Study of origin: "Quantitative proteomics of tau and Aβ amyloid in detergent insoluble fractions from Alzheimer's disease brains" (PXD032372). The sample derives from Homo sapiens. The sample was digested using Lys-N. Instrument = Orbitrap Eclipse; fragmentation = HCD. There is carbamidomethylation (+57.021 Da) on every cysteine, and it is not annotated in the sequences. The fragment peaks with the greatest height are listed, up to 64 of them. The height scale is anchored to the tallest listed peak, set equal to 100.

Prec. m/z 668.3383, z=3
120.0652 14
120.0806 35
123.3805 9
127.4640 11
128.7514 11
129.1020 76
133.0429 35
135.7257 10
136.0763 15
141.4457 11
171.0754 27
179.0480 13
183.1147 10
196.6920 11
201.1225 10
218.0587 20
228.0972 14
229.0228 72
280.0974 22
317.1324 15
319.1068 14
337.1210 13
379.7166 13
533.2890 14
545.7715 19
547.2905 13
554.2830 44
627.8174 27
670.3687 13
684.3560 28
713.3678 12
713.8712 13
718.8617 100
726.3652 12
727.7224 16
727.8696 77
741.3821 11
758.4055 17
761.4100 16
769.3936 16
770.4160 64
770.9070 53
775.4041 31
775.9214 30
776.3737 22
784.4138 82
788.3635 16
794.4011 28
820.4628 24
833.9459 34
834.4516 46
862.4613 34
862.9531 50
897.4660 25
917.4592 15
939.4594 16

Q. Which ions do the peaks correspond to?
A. y(1)+ = 120.0652; y(2)+ = 280.0974; y(3)+ = 337.1210; b(6)++ = 379.7166; b(9)++ = 554.2830; b(10)++ = 627.8174; b(11)++ = 684.3560; b(12)++ = 727.8696; b(13)++ = 784.4138; b(14)++ = 833.9459; b(15)++ = 862.4613; y(3)-H2O+ = 319.1068; b(9)-NH3++ = 545.7715; b(12)-H2O++ = 718.8617; b(13)-H2O++ = 775.4041; imm F = 120.0806; imm C(cam) = 133.0429; b(14)++ iso1 = 834.4516

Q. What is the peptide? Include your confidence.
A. KRRTTDFSDFLSIVGCT (99%)

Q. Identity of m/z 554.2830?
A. Ion: b(9)++. m/z: 554.2830. Corresponds to the first 9 residues (KRRTTDFSD), charge 2+.

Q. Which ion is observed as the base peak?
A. m/z 718.8617 = b(12)-H2O++; the first 12 residues (KRRTTDFSDFLS), charge 2+ after loss of water.